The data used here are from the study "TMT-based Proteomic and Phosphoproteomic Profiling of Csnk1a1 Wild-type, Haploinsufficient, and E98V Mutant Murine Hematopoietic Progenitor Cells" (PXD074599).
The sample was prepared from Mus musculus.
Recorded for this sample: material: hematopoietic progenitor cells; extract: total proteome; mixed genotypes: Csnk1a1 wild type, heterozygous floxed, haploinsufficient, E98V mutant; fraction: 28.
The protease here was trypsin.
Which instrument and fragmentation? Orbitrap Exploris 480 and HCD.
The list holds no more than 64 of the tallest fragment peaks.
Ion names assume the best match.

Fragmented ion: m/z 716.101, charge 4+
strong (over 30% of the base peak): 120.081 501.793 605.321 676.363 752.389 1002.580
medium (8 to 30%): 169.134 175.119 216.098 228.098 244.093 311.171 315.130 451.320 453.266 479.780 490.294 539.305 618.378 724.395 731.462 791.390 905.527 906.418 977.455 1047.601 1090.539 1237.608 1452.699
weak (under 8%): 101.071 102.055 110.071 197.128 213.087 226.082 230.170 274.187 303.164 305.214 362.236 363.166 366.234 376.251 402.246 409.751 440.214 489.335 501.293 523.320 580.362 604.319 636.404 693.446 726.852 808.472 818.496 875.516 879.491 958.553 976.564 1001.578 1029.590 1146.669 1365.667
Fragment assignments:
101.071	imm. Q
102.055	imm. E
110.071	imm. H
120.081	imm. F
169.134	PV-CO internal
175.119	y1
197.128	PV internal
216.098	SQ internal
244.093	QD internal
274.187	y2
305.214	cleaved tag
311.171	PVN internal
315.130	NEA internal
362.236	b1
363.166	FSQ internal
402.246	y3
440.214	PVNE internal
490.294	b2
539.305	y4
605.321	b3
676.363	y5
724.395	a4
726.852	y12(2+)
752.389	b4
791.390	y6
906.418	y7
977.455	y8
1090.539	y9
1237.608	y10
1365.667	y11
1452.699	y12
Match: [+304.2071]-GQDFPVNEAFSQFLADDHHQVR, almost certain
Modifications: a TMTpro tag on the N-terminus; Formula: C121[13C]7H186N34[15N]2O39; Calculated mass: 2860.3853 Da; Species: Mus musculus; Observed mass: 2860.375 Da; Residues the ladder does not order: P5-F10